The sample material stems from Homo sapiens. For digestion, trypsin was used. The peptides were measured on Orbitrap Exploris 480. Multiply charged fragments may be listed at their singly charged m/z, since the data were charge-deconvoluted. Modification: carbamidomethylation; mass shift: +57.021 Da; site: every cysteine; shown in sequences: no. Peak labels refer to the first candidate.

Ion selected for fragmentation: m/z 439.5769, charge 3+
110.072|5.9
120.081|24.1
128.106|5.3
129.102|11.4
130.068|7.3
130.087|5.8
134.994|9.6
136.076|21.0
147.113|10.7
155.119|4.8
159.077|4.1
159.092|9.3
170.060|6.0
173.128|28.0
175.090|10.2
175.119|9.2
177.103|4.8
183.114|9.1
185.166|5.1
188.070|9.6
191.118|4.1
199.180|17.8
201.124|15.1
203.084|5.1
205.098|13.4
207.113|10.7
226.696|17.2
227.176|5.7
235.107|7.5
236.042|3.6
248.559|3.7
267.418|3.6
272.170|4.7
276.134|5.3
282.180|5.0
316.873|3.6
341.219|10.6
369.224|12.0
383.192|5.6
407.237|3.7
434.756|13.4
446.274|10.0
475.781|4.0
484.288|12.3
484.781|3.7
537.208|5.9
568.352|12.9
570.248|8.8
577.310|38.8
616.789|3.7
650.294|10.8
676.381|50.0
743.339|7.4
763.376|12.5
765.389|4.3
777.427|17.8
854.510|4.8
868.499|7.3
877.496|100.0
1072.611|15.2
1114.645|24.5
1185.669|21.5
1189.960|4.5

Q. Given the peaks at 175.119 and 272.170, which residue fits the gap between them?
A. The gap equals 97.051 and corresponds to proline (P), which has a residue mass of 97.053.

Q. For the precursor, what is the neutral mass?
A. 1315.709 Da. Working: subtract the proton mass 1.00728 from the m/z, then multiply by 3.

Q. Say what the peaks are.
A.
y1: 175.119
y2: 272.170
y3: 369.224
y5: 568.352
y8: 868.499
y8^2: 434.756
y9^2: 484.288
y10: 1114.645
y11: 1185.669
b2: 203.084
b6: 650.294
y9-NH3^2: 475.781
a2: 175.090
Imm-F: 120.081

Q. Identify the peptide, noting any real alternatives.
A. MAFVNSVAKPPR - near certain

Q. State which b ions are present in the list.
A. b2 and b6.

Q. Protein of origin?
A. Elongin-A (ELOA, Q14241), residues 663 to 674.